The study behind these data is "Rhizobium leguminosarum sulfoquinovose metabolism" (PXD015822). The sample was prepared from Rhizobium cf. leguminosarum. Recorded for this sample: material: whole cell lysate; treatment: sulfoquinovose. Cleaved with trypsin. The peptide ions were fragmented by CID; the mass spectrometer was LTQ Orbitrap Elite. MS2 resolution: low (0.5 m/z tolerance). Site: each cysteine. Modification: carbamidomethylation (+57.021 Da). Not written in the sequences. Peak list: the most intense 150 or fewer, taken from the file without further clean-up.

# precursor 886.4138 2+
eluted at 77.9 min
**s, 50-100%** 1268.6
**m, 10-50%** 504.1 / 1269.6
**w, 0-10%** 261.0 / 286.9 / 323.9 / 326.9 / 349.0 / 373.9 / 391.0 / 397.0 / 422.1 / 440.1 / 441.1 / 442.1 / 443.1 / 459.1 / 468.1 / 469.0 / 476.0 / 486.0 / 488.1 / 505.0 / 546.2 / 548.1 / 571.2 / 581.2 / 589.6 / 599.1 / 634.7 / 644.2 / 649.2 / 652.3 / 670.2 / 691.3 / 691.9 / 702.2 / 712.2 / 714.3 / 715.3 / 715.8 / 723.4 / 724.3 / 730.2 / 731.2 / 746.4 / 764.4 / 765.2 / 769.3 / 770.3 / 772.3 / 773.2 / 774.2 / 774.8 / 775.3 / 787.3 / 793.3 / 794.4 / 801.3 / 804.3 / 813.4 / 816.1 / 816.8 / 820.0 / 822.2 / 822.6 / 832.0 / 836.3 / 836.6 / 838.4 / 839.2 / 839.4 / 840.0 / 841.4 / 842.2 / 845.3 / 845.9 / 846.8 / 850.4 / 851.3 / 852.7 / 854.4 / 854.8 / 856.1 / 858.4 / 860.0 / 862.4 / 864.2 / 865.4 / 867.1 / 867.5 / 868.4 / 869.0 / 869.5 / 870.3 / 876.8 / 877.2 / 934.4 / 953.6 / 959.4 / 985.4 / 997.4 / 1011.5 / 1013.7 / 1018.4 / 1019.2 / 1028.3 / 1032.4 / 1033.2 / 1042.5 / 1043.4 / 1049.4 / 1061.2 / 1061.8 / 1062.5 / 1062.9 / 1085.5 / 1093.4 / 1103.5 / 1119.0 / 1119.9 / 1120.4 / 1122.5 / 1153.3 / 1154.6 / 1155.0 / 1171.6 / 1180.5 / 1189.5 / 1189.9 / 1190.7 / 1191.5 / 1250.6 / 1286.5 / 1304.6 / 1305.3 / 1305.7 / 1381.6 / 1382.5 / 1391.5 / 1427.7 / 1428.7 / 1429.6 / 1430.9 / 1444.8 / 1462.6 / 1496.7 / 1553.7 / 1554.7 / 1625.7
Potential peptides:
1. M[+15.9949]AGDLPEGFDAAISAYK - 0.99
Modifications: oxidation on M1; Calculated mass: 1770.8135 Da; Precursor mass error: -0.2 ppm; Share of listed intensity explained: 53%; Backbone bonds with an ion: 11 of 16; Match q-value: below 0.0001
Interpreted peaks: y12 (1268.6), y12 isotope (1269.6), b5 (504.1), y13 (1381.6), y10 (1042.5), b4 (391.0), y8 (838.4), b13 (1304.6), y15 (1553.7), y4 (468.1), y13(2+) (691.3), y12(2+) (634.7), y13 isotope (1382.5), b12 (1191.5), y11 (1171.6), b10 (1049.4), y12-H2O (1250.6), y7 (723.4), y10 isotope (1043.4), y5 (581.2), b13-H2O (1286.5), y6 (652.3), y9 (985.4), b9 (934.4), b7 (730.2), b11 (1120.4), b5 isotope (505.0), y15 isotope (1554.7), b7 isotope (731.2), y8 isotope (839.2), y7 isotope (724.3), y4 isotope (469.0)